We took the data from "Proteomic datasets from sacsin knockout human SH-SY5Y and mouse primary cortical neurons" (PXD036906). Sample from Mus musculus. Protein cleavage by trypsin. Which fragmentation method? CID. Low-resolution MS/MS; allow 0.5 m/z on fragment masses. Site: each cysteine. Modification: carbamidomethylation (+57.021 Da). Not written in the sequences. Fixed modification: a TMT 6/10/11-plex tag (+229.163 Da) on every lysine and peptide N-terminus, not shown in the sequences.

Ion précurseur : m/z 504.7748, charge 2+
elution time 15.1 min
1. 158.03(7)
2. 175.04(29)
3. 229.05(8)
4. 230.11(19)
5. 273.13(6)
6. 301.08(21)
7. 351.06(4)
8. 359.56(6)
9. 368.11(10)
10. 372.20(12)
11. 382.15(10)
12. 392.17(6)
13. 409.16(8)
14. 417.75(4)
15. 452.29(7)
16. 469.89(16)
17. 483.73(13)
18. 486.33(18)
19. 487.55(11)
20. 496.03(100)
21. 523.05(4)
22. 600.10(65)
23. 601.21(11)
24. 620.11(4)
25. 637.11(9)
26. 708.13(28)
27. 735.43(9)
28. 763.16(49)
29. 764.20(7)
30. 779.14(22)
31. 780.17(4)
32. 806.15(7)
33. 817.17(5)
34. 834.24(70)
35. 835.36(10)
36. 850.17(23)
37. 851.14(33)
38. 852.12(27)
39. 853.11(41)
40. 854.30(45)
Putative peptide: AANNYAR
Estimated confidence: very high
PTMs: only the fixed ones
Intensity explained: 61%
Bonds covered: 6 of 6
Residues the ladder does not order: none
Labelled peaks: 496.03 [parent-H2O^2+], 834.24 [b6], 600.10 [b4], 763.16 [b5], 175.04 [y1], 708.13 [y6], 301.08 [b1], 486.33 [b3], 372.20 [b2], 601.21 [b4 isotope], 835.36 [b6 isotope], 637.11 [y5], 229.05 [y2-NH3], 409.16 [y3], 158.03 [y1-NH3], 764.20 [b5 isotope], 273.13 [a1], 392.17 [y3-NH3], 817.17 [b6-NH3], 523.05 [y4], 620.11 [y5-NH3]